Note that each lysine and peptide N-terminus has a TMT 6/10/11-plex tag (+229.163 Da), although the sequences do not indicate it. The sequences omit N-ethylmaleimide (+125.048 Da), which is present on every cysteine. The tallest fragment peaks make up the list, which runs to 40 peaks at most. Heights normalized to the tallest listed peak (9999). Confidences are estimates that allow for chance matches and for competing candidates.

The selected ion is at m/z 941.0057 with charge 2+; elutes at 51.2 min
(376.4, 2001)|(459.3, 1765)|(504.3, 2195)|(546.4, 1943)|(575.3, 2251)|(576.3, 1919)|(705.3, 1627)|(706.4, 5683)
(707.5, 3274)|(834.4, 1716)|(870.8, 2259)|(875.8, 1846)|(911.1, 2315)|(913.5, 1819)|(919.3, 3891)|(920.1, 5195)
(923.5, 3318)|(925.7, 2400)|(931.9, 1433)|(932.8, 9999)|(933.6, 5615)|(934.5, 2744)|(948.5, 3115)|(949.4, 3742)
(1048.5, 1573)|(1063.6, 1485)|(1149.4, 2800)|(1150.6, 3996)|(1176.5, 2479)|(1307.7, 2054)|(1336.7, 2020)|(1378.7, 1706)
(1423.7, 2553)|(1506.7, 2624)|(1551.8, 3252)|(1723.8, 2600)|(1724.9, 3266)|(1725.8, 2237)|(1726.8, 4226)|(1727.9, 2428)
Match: TGASWTDNIMAQK [99%]
Formula: C76[13C]8H135N19[15N]2O25S | Monoisotopic mass: 1879.9868 Da | Bond coverage: 9 of 12 | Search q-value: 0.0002 | Protein match: Arpin (Arpin, Q9D0A3) | Organism: Mus musculus | Measured neutral mass: 1879.997 Da | Order not fixed by the main ion series: T1-A3, N8-I9
Matched peaks: parent-17^2 = 932.8 | y4 = 706.4 | y4+i = 707.5 | b7 = 948.5 | y8 = 1149.4 | y3 = 575.3 | y2 = 504.3 | y1 = 376.4 | b4 = 546.4 | b3 = 459.3 | y7 = 1048.5 | parent-18^2 = 931.9

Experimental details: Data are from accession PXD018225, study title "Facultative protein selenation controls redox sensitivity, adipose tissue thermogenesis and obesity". Sample from Mus musculus. The digesting enzyme was trypsin. Spectra from LTQ Orbitrap Velos, fragmentation method CID. MS2 resolution: low (0.5 m/z tolerance).